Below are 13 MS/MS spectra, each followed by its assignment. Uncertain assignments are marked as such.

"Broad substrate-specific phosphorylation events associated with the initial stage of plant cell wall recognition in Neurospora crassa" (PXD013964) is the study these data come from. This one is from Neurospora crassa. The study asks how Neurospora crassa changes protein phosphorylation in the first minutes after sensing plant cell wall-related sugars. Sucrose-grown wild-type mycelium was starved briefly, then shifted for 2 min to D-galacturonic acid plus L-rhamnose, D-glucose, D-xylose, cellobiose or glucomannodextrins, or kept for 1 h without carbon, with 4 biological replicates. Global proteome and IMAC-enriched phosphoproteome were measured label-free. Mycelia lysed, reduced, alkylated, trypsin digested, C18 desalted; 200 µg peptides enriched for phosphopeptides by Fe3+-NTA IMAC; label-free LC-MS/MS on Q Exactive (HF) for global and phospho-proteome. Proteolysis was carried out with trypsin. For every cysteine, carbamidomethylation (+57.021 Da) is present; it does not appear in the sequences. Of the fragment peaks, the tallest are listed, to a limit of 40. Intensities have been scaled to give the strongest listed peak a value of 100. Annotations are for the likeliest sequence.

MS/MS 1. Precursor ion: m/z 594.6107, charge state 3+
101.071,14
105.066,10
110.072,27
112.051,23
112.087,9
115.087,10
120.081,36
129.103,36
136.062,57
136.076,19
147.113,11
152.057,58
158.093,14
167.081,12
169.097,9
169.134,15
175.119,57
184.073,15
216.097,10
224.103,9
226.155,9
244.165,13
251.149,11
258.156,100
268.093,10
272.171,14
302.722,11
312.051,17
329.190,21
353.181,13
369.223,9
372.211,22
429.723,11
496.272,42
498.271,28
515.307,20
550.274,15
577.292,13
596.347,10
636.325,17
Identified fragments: 175.119 is y1+ +R | 515.307 is y4+ +PSR | 258.156 is y4++ | 372.211 is y6++ +ID | 429.723 is y7++ +D | 636.325 is y11++ | 216.097 is b2+ +SQ | 158.093 is y1-NH3+ | 498.271 is y4-NH3+ | 101.071 is immonium Q | 112.087 is immonium R-NH3
Suggested sequence: SQS(+79.97)KANLDDIDPSRR
Posterior probability: 80%
Also possible: S(+79.97)QSKANLDDIDPSRR [10%]
Positional isomers that this scan does not fully resolve.
Protein: Erythromycin esterase (NCU00222, U9W362)

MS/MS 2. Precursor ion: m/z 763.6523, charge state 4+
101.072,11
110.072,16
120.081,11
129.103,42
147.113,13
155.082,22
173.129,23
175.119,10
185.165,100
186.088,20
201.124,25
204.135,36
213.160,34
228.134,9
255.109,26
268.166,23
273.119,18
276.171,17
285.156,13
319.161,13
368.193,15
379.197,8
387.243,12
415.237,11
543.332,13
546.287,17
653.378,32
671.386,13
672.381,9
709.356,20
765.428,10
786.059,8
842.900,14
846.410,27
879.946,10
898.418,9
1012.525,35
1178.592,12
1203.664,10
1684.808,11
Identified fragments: 147.113 is y1+ +K | 204.135 is y2+ +G | 319.161 is y3+ +D | 546.287 is y6+ +GAV | 709.356 is y7+ +Y | 846.410 is y8+ +H | 1684.808 is y16+ | 842.900 is y16++ | 213.160 is b2+ +IV | 129.103 is y1-H2O+ | 898.418 is y17-NH3++ | 185.165 is a2+ | 155.082 is internal PG | 173.129 is internal SI-CO | 186.088 is internal GQ | 201.124 is internal SI | 228.134 is internal GAV | 255.109 is internal GQS-H2O | 268.166 is internal PGI | 273.119 is internal GQS | 276.171 is internal FK | 285.156 is internal VGQ | 415.237 is internal PGIF | 543.332 is internal PGIFK | 671.386 is internal PGIFKQ | 101.072 is immonium Q | 110.072 is immonium H | 120.081 is immonium F
Suggested sequence: IVGQSIVPGIFKQPEAGENQIHYGAVDGK
Posterior probability: 90%
Modifications: none; Chemical formula: C137H215N37O42; Precursor mass error: -0.8 ppm; Backbone bonds with an ion: 8 of 28; Protein: Clustered mitochondria protein homolog (clu1, Q7RY84)

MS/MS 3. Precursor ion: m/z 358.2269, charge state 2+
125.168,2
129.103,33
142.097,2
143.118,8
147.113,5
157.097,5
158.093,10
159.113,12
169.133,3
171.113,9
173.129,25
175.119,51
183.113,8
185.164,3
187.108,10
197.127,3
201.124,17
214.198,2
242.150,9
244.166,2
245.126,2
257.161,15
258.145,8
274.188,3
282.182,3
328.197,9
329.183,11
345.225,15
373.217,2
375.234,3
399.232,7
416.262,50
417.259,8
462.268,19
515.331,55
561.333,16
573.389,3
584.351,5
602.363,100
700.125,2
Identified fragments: 175.119 is y1+ +R | 274.188 is y2+ +V | 345.225 is y3+ +A | 416.262 is y4+ +A | 515.331 is y5+ +V | 602.363 is y6+ +S | 201.124 is b2+ +IS | 158.093 is y1-NH3+ | 257.161 is y2-NH3+ | 328.197 is y3-NH3+ | 399.232 is y4-NH3+ | 584.351 is y6-H2O+ | 183.113 is b2-H2O+ | 282.182 is b3-H2O+ | 173.129 is a2+ | 143.118 is internal VA-CO | 159.113 is internal SV-CO | 171.113 is internal VA | 187.108 is internal SV | 242.150 is internal VAA | 258.145 is internal SVA | 329.183 is internal SVAA
Suggested sequence: ISVAAVR
Posterior probability: 99%
Modifications: none; Chemical formula: C31H58N10O9; Precursor mass error: +0.6 ppm; Backbone bonds with an ion: 6 of 6; Protein: Large ribosomal subunit protein uL1 (crp-74, Q7RZS0)

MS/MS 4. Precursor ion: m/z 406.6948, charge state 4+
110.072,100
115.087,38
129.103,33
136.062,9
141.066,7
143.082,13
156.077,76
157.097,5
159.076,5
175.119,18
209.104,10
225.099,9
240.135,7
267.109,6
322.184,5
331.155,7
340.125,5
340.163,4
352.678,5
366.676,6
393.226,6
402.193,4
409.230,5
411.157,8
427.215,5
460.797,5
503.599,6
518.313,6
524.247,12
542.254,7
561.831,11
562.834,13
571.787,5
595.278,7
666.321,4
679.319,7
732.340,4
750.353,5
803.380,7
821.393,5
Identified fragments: 156.077 is y1+ +H | 542.254 is y4+ +EEK | 679.319 is y5+ +H | 340.163 is y5++ | 750.353 is y6+ +A | 821.393 is y7+ +A | 571.787 is y10++ +ALH | 427.215 is y11+++ +H | 143.082 is b2+ +AA | 666.321 is b7+ | 803.380 is b8+ +H | 402.193 is b8++ | 524.247 is y4-H2O+ | 331.155 is y5-H2O++ | 732.340 is y6-H2O+ | 366.676 is y6-H2O++ | 115.087 is a2+ | 209.104 is internal HA | 225.099 is internal SH | 267.109 is internal HE | 340.125 is internal DSH | 393.226 is internal ALHA | 110.072 is immonium H
Suggested sequence: AADSHALHAAHEEKH
Posterior probability: 99%
Modifications: none; Chemical formula: C68H102N24O23; Precursor mass error: -3.0 ppm; Backbone bonds with an ion: 9 of 14; Protein: NADH-ubiquinone reductase complex 1 MLRQ subunit (NCU06740, Q1K8U3)

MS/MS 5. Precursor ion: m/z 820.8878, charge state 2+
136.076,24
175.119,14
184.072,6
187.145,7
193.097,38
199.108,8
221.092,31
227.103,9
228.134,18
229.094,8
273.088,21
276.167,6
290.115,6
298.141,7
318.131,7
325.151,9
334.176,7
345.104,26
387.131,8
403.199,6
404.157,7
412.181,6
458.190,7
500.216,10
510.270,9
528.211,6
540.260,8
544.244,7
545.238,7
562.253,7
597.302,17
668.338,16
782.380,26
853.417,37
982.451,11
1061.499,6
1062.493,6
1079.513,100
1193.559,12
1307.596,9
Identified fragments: 175.119 is y1+ +R | 276.167 is y2+ +T | 510.270 is y4+ +SF | 597.302 is y5+ +S | 668.338 is y6+ +A | 782.380 is y7+ +N | 853.417 is y8+ +A | 982.451 is y9+ +E | 1079.513 is y10+ +P | 540.260 is y10++ | 1193.559 is y11+ +N | 1307.596 is y12+ +N | 221.092 is b2+ +GY | 334.176 is b3+ +L | 1061.499 is y10-H2O+ | 1062.493 is y10-NH3+ | 545.238 is b5-NH3+ | 193.097 is a2+ | 199.108 is internal PE-CO | 227.103 is internal PE | 228.134 is internal LN | 229.094 is internal NN | 298.141 is internal PEA | 412.181 is internal NPEA | 136.076 is immonium Y
Suggested sequence: GYLNNPEANASSFTR
Posterior probability: 99%
Modifications: none; Chemical formula: C70H105N21O25; Precursor mass error: +1.2 ppm; Backbone bonds with an ion: 12 of 14; Protein: Peroxisomal-coenzyme A synthetase (NCU08935, Q7S7F6)

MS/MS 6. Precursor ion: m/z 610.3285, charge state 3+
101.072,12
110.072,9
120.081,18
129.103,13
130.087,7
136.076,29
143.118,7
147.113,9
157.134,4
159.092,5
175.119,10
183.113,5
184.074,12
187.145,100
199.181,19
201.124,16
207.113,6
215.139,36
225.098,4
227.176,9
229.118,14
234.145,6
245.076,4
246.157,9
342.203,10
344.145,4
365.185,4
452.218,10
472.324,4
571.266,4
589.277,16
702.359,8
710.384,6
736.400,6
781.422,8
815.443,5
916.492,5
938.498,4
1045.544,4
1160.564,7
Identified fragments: 147.113 is y1+ +K | 234.145 is y2+ +S | 365.185 is y3+ +M | 452.218 is y4+ +S | 589.277 is y5+ +H | 702.359 is y6+ +I | 815.443 is y7+ +L | 916.492 is y8+ +T | 1045.544 is y9+ +E | 1160.564 is y10+ +D | 215.139 is b2+ +TL | 129.103 is y1-H2O+ | 130.087 is y1-NH3+ | 571.266 is y5-H2O+ | 187.145 is a2+ | 199.181 is internal LI-CO | 201.124 is internal LD-CO | 225.098 is internal HS | 227.176 is internal LI | 229.118 is internal LD | 245.076 is internal DE | 342.203 is internal ILD | 344.145 is internal DLD | 110.072 is immonium H
Suggested sequence: TLILDLDETLIHSMSK
Posterior probability: 99%
Modifications: none; Chemical formula: C80H137N19O27S; Precursor mass error: -0.8 ppm; Backbone bonds with an ion: 11 of 15; Protein: NIF domain-containing protein (NCU08948, V5IMU7)

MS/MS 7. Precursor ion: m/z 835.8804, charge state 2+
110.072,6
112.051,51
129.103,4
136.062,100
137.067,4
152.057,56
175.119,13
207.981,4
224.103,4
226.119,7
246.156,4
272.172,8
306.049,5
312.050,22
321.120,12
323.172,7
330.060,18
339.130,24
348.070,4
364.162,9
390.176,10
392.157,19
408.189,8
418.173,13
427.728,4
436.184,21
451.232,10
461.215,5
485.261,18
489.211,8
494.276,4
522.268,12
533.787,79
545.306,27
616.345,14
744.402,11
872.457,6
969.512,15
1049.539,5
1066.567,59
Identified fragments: 175.119 is y1+ +R | 246.156 is y2+ +A | 545.306 is y5+ +PTT | 616.345 is y6+ +A | 744.402 is y7+ +Q | 872.457 is y8+ +Q | 969.512 is y9+ +P | 485.261 is y9++ | 1066.567 is y10+ +P | 533.787 is y10++ | 427.728 is y8-H2O++ | 1049.539 is y10-NH3+ | 339.130 is b4-H3PO4+ | 436.184 is b5-H3PO4+ | 226.119 is internal PQ | 323.172 is internal PPQ | 451.232 is internal PPQQ | 522.268 is internal PPQQA
Suggested sequence: (-17.03)-QGTS(+79.97)PAPPQQAPTTAR
Posterior probability: 90%
Also possible: (-17.03)-QGT(+79.97)SPAPPQQAPTTAR [5%]
Positional isomers that this scan does not fully resolve.
Modifications: cyclisation to pyroglutamate on the N-terminus and phosphorylation on S4; Chemical formula: C67H108N21O27P; Precursor mass error: +0.1 ppm; Backbone bonds with an ion: 8 of 15; Protein: EF hand domain-containing protein (pef-1, V5IQJ2)

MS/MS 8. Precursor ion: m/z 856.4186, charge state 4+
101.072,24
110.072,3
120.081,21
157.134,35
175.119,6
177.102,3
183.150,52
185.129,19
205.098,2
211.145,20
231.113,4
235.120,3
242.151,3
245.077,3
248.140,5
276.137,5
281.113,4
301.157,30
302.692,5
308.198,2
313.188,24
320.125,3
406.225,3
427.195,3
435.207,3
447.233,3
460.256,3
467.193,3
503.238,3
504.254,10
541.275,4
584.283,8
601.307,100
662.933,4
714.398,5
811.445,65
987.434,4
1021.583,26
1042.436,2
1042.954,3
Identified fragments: 175.119 is y1+ +R | 447.233 is y4+ +SNA | 504.254 is y5+ +G | 601.307 is y6+ +P | 301.157 is y6++ | 714.398 is y7+ +I | 811.445 is y8+ +P | 406.225 is y8++ | 1021.583 is y10+ +PI | 185.129 is b2+ +AI | 313.188 is b3+ +Q | 460.256 is b4+ +F | 584.283 is y6-NH3+ | 157.134 is a2+ | 177.102 is internal FG-CO | 183.150 is internal PI-CO | 205.098 is internal FG | 211.145 is internal PI | 235.120 is internal PH | 242.151 is internal IQ | 245.077 is internal DE | 248.140 is internal QF-CO | 276.137 is internal QF | 308.198 is internal PIP | 320.125 is internal GFD | 427.195 is internal THST | 467.193 is internal FGFD | 101.072 is immonium Q | 110.072 is immonium H | 120.081 is immonium F
Suggested sequence: AIQFGFDES(+79.97)PAITHSTPHAAGSVPIPIPGSNAR
Posterior probability: 35%
Also possible: AIQFGFDESPAITHSTPHAAGS(+79.97)VPIPIPGSNAR [25%]; AIQFGFDESPAITHST(+79.97)PHAAGSVPIPIPGSNAR [20%]; AIQFGFDESPAITHS(+79.97)TPHAAGSVPIPIPGSNAR [10%]
Positional isomers that this scan does not fully resolve.
Protein: MIF4G domain-containing protein (NCU07868, U9WGE0)

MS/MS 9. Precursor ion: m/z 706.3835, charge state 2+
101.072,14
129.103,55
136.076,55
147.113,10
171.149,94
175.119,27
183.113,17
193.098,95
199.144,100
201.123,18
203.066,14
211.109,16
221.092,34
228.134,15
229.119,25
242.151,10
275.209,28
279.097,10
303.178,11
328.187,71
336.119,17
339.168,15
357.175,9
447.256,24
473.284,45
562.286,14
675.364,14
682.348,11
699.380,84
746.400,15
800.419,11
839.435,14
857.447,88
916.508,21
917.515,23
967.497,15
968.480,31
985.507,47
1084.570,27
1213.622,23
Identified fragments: 175.119 is y1+ +R | 303.178 is y2+ +Q | 473.284 is y4+ +GI | 699.380 is y6+ +PE | 800.419 is y7+ +T | 857.447 is y8+ +G | 985.507 is y9+ +Q | 1084.570 is y10+ +V | 1213.622 is y11+ +E | 199.144 is b2+ +VV | 328.187 is b3+ +E | 682.348 is y6-NH3+ | 839.435 is y8-H2O+ | 967.497 is y9-H2O+ | 968.480 is y9-NH3+ | 171.149 is a2+ | 201.123 is internal VE-CO | 211.109 is internal VE-H2O | 228.134 is internal VQ | 229.119 is internal VE | 242.151 is internal IQ | 339.168 is internal EVQ-H2O | 357.175 is internal EVQ | 101.072 is immonium Q
Suggested sequence: VVEVQGTPEGIQR
Posterior probability: 99%
Modifications: none; Chemical formula: C60H102N18O21; Precursor mass error: +4.1 ppm; Backbone bonds with an ion: 9 of 12; Protein: KH domain RNA-binding protein (NCU06251, U9W326)

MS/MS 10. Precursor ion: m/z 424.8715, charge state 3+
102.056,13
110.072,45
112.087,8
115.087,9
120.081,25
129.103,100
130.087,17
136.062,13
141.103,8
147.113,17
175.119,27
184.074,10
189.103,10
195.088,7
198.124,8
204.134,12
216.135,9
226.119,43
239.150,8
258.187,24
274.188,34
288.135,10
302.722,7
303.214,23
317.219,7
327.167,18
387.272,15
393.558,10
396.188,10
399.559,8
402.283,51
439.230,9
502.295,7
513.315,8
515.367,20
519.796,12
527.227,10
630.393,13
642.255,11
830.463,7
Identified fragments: 147.113 is y1+ +K | 303.214 is y2+ +R | 402.283 is y3+ +V | 515.367 is y4+ +L | 258.187 is y4++ | 630.393 is y5+ +D | 129.103 is y1-H2O+ | 130.087 is y1-NH3+ | 830.463 is y7-H3PO4+ | 327.167 is b3-H2O+ | 102.056 is a1+ | 112.087 is immonium R-NH3
Suggested sequence: ESKS(+79.97)MDLVRK
Posterior probability: 55%
Also possible: ES(+79.97)KSMDLVRK [45%]
Positional isomers that this scan does not fully resolve.
Protein: Morphogenesis protein (NCU07481, Q7SG59)

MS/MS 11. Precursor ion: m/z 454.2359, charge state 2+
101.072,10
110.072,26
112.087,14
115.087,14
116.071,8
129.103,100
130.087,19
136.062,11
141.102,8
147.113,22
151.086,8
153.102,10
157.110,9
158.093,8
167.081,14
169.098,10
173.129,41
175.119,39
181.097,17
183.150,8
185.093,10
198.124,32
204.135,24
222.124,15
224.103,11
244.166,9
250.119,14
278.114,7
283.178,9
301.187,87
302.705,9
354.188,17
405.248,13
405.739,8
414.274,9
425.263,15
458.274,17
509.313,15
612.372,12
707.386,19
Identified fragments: 147.113 is y1+ +K | 204.135 is y2+ +G | 301.187 is y3+ +P | 414.274 is y4+ +L | 612.372 is y6+ +PT | 129.103 is y1-H2O+ | 130.087 is y1-NH3+ | 283.178 is y3-H2O+ | 198.124 is b2-H3PO4+ | 509.313 is b5-H3PO4+ | 405.248 is precursor-H3PO4++
Suggested sequence: KS(+79.97)PTLPGK
Posterior probability: 99%
Modifications: phosphorylation on S2; Chemical formula: C37H67N10O14P; Precursor mass error: -0.4 ppm; Backbone bonds with an ion: 5 of 7; Protein: Rho GTPase activator (NCU10647, V5INW2)

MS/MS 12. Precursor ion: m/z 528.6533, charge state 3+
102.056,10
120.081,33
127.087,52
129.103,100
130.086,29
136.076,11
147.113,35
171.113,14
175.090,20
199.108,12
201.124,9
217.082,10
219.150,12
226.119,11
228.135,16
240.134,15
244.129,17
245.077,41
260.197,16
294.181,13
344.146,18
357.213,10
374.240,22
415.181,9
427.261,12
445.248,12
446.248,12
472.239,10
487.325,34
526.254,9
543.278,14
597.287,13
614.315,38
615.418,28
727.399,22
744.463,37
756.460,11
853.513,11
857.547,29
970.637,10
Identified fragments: 147.113 is y1+ +K | 260.197 is y2+ +L | 374.240 is y3+ +N | 487.325 is y4+ +L | 615.418 is y5+ +K | 744.463 is y6+ +E | 857.547 is y7+ +L | 970.637 is y8+ +L | 244.129 is b2+ +KD | 472.239 is b4+ +EV | 543.278 is b5+ +A | 614.315 is b6+ +A | 727.399 is b7+ +L | 129.103 is y1-H2O+ | 130.086 is y1-NH3+ | 357.213 is y3-NH3+ | 226.119 is b2-H2O+ | 526.254 is b5-NH3+ | 597.287 is b6-NH3+ | 171.113 is internal VA | 217.082 is internal DE-CO | 228.135 is internal LN | 245.077 is internal DE | 344.146 is internal DEV | 415.181 is internal DEVA | 102.056 is immonium E
Suggested sequence: KDEVAALLEKLNLK
Posterior probability: 99%
Modifications: none; Chemical formula: C71H126N18O22; Precursor mass error: +5.5 ppm; Backbone bonds with an ion: 11 of 13; Protein: Elongation factor 2 (cot-3, Q96X45)

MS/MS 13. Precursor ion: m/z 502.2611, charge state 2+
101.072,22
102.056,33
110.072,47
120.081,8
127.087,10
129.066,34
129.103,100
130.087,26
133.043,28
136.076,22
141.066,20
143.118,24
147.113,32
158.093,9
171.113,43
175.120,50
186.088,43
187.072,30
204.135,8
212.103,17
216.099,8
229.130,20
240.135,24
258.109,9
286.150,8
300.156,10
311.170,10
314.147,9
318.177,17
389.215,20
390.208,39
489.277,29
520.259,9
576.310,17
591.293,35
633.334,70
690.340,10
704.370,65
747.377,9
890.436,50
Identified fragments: 175.120 is y1+ +R | 390.208 is y4+ +SGA | 489.277 is y5+ +V | 576.310 is y6+ +S | 633.334 is y7+ +G | 704.370 is y8+ +A | 890.436 is y10+ +GE | 171.113 is b2+ +LG | 300.156 is b3+ +E | 158.093 is y1-NH3+ | 229.130 is y2-NH3+ | 286.150 is y3-NH3+ | 143.118 is a2+ | 101.072 is internal AG-CO | 129.066 is internal AG | 187.072 is internal GE | 216.099 is internal AGS | 258.109 is internal GEA | 102.056 is immonium E
Suggested sequence: LGEAGSVSGAR
Posterior probability: 99%
Modifications: none; Chemical formula: C40H70N14O16; Precursor mass error: -1.8 ppm; Backbone bonds with an ion: 8 of 10; Protein: Vacuolar protein sorting-associated protein 17 (NCU07020, Q7S9B5)